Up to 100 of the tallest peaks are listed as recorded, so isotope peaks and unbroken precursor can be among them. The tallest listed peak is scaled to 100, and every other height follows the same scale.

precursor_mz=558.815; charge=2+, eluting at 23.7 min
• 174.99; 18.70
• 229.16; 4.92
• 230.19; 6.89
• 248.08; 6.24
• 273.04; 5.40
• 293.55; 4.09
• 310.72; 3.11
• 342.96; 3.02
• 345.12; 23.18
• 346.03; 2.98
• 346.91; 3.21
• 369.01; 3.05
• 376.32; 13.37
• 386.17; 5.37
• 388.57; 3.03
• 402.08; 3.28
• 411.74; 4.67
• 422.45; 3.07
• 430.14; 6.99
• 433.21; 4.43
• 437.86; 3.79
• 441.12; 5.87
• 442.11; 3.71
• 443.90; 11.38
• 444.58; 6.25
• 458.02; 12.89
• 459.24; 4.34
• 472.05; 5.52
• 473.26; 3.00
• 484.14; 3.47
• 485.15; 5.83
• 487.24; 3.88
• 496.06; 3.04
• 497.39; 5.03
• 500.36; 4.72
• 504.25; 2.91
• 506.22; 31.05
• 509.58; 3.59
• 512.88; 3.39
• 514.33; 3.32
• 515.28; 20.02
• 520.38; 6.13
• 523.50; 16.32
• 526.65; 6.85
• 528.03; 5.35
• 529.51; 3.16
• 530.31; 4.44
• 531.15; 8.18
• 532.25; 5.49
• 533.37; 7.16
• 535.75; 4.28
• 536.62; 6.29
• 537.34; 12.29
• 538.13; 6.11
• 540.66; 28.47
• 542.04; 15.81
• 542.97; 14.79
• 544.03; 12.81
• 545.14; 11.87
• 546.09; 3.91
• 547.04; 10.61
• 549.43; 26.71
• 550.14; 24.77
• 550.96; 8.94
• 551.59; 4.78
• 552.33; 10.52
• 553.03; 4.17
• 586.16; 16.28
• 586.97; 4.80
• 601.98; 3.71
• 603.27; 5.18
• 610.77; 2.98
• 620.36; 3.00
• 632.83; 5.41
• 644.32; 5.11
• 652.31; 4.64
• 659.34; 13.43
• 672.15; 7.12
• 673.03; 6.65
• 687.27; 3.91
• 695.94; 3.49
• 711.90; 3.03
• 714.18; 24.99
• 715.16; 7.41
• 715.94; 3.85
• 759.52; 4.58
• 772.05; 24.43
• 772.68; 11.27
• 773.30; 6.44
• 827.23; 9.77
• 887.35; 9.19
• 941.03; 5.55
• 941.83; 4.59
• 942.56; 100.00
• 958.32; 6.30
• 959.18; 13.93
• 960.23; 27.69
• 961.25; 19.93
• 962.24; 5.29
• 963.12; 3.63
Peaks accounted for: 174.99 is y1 +R, 531.15 is y4 +QLD, 659.34 is y6 +GA, 345.12 is b1 +[+229.1629]-D, 458.02 is b2 +L, 515.28 is b3 +G, 586.16 is b4 +A, 714.18 is b5 +Q, 827.23 is b6 +L, 942.56 is b7 +D, 273.04 is y2-NH3, 430.14 is a2, 487.24 is a3, 586.97 is b4 M+1, 715.16 is b5 M+1
Suggested sequence: [+229.1629]-DLGAQLDR
Reliability: near certain
PTMs: a TMT 6/10/11-plex tag on the N-terminus
Molecular formula: C44[13C]4H82N13[15N]O16
Monoisotopic mass: 1115.6138 Da
Intensity explained: 30%
Bond coverage: 7 of 7
Protein: Arf-GAP with coiled-coil, ANK repeat and PH domain-containing protein 2 (ACAP2, Q15057)
Residues: 219-226
Neutral mass: 1115.615 Da

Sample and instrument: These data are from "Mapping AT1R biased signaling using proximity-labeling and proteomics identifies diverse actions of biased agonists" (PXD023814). Sample species: Homo sapiens. Sample conditions: material: cells (streptavidin-enriched proximity-labeled proteins); genotype: doxycycline-inducible AT1R-APEX overexpression; extract: biotin-streptavidin enrichment; method: TMT multiplexed labeling, Orbitrap. Cleaved with trypsin. Fragmentation = CID. Fragments were measured at unit resolution, so match them within 0.5 m/z.